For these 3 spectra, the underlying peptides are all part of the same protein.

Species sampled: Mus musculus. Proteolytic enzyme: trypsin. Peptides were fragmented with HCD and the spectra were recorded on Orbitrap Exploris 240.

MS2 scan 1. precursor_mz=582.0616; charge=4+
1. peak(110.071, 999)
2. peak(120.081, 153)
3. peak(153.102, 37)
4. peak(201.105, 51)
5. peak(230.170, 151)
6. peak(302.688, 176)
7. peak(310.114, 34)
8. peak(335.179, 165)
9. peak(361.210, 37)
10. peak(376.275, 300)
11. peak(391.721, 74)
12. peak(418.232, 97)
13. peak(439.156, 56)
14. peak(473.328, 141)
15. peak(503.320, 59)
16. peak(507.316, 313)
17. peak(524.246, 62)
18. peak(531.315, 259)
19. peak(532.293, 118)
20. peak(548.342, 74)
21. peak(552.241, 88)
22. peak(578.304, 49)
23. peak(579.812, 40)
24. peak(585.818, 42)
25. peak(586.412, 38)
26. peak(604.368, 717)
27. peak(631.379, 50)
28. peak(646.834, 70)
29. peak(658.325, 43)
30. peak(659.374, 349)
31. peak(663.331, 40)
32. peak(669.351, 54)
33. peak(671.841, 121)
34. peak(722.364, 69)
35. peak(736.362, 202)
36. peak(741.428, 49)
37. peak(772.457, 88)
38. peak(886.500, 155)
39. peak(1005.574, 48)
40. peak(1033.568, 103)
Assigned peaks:
| m/z | ion |
|---|---|
| 110.071 | immonium H |
| 604.368 | y3 |
| 659.374 | b4 |
| 507.316 | y2 |
| 376.275 | y1 |
| 531.315 | b3 |
| 736.362 | b11^2+ |
| 302.688 | y3^2+ |
| 886.500 | b6 |
| 120.081 | immonium F |
| 230.170 | whole tag |
| 671.841 | b10^2+ |
| 1033.568 | b7 |
| 418.232 | b2 |
| 772.457 | b5 |
| 646.834 | y9^2+ |
| 503.320 | a3 |
| 439.156 | HGDE internal |
| 631.379 | a4 |
| 741.428 | y4 |
| 578.304 | y8^2+ |
| 1005.574 | a7 |
| 585.818 | b8^2+ |
| 663.331 | b10-NH3^2+ |
| 361.210 | b1 |
| 310.114 | HGD internal |
Best match: (+229.16)-MGLQINFHGDELHPMK(+229.16) - very strong

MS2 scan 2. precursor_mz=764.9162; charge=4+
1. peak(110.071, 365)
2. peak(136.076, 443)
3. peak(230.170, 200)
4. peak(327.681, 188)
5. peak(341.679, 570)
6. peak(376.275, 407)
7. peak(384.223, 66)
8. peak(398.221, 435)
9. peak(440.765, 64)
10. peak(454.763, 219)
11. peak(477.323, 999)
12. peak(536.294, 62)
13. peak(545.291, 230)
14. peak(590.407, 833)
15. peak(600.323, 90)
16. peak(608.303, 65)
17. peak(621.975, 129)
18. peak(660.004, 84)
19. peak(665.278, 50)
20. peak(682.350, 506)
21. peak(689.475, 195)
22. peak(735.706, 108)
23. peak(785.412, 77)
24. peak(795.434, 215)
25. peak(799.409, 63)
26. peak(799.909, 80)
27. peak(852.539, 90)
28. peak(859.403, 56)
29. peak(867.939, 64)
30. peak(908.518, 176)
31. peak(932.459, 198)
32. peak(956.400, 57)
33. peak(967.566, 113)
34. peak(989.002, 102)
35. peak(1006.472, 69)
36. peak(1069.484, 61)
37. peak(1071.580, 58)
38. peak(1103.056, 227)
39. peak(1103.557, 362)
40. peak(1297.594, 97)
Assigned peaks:
| m/z | ion |
|---|---|
| 477.323 | y2 |
| 590.407 | y3 |
| 341.679 | b3^2+ |
| 682.350 | b3 |
| 136.076 | immonium Y |
| 398.221 | b4^2+ |
| 376.275 | y1 |
| 110.071 | immonium H |
| 1103.557 | b16^2+ iso1 |
| 545.291 | b2 |
| 1103.056 | b16^2+ |
| 454.763 | b5^2+ |
| 795.434 | b4 |
| 230.170 | whole tag |
| 932.459 | b13^2+ |
| 689.475 | y4 |
| 908.518 | b5 |
| 621.975 | b13^3+ |
| 967.566 | y6 |
| 735.706 | b16^3+ |
| 989.002 | b14^2+ |
| 600.323 | b7^2+ |
| 852.539 | y5 |
| 799.909 | b11^2+ iso1 |
| 867.939 | b12^2+ |
| 799.409 | b11^2+ |
| 536.294 | b6^2+ |
| 1071.580 | b6 |
Best match: (+229.16)-WEHLIYQFGGHHELIDYVITK(+229.16) - very strong

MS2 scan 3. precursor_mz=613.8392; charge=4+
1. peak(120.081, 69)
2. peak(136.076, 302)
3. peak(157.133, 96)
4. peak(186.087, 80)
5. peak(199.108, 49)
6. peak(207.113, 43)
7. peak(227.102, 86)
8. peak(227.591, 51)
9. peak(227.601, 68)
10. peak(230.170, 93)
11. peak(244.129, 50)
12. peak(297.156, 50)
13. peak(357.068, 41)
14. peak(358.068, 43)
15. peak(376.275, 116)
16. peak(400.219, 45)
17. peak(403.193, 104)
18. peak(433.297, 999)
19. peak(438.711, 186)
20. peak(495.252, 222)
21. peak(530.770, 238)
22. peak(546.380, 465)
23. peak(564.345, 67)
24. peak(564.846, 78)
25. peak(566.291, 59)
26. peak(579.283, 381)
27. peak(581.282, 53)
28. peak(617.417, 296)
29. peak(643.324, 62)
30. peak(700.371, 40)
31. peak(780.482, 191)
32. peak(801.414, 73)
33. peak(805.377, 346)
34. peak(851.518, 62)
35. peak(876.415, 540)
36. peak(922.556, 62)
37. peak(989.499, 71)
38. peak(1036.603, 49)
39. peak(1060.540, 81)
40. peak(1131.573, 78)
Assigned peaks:
| m/z | ion |
|---|---|
| 433.297 | y2 |
| 876.415 | b6 |
| 546.380 | y3 |
| 579.283 | b3 |
| 805.377 | b5 |
| 136.076 | immonium Y |
| 617.417 | y4 |
| 780.482 | y5 |
| 376.275 | y1 |
| 230.170 | whole tag |
| 227.102 | PE internal |
| 1060.540 | b8 |
| 186.087 | NA internal |
| 1131.573 | b9 |
| 989.499 | b7 |
| 851.518 | y6 |
| 922.556 | y7 |
| 244.129 | AAT internal |
| 1036.603 | y8 |
| 199.108 | PE-CO internal |
| 400.219 | ATIN internal |
Best match: (+229.16)-MSMPEALAAATINAAYALGK(+229.16) - very strong

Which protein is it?
Probable imidazolonepropionase (Amdhd1, Q9DBA8).

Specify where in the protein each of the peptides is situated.
MGLQINFHGDELHPMK (253-268), MSMPEALAAATINAAYALGK (357-376), WEHLIYQFGGHHELIDYVITK (399-419).

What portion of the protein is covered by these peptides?
Together they cover 57 out of 426 residues (13%).